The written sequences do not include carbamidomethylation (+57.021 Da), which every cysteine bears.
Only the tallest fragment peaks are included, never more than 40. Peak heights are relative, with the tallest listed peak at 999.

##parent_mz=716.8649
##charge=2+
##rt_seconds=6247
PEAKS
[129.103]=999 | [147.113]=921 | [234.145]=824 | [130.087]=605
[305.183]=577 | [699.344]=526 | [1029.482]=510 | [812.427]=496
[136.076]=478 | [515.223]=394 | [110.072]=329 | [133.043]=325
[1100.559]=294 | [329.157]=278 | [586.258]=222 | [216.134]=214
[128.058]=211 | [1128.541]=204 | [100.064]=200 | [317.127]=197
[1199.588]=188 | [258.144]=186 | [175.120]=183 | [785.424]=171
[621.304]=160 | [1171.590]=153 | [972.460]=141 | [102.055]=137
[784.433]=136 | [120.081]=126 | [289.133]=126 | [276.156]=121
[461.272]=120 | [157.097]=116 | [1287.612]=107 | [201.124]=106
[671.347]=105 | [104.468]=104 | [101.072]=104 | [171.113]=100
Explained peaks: y1 147.113, y2 234.145, y3 305.183, y5 461.272, y6 621.304, b3 329.157, b5 515.223, b6 586.258, b7 699.344, b8 812.427, b9 972.460, b10 1029.482, b11 1128.541, b12 1199.588, y1-H2O 129.103, y1-NH3 130.087, y2-H2O 216.134, a7 671.347, a8 784.433, a11 1100.559, a12 1171.590, int(GV) 157.097, int(VA) 171.113, int(VAS) 258.144, int(CGV) 317.127, imm C(cam) 133.043
Peptide: RGDADALLCGVASK, probability 0.99
Elemental formula: C58H101N19O21S
Monoisotopic mass: 1431.7140 Da
Precursor mass error: +0.9 ppm
Cleavages seen: 10 of 13
Protein match: Phosphate acetyl/butyryl transferase (L490_3445, A0ABR4RIZ7)
Position in protein: 546-559
Neutral mass: 1431.715 Da
Residues the ladder does not order: R1-D3, A4-D5

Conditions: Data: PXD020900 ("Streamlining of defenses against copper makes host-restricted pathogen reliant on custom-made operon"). Species sampled: Bordetella bronchiseptica. Experimental condition: material: cells; medium: Stainer-Scholte medium. Protein digestion was performed with trypsin. What were the spectra measured on? Q Exactive.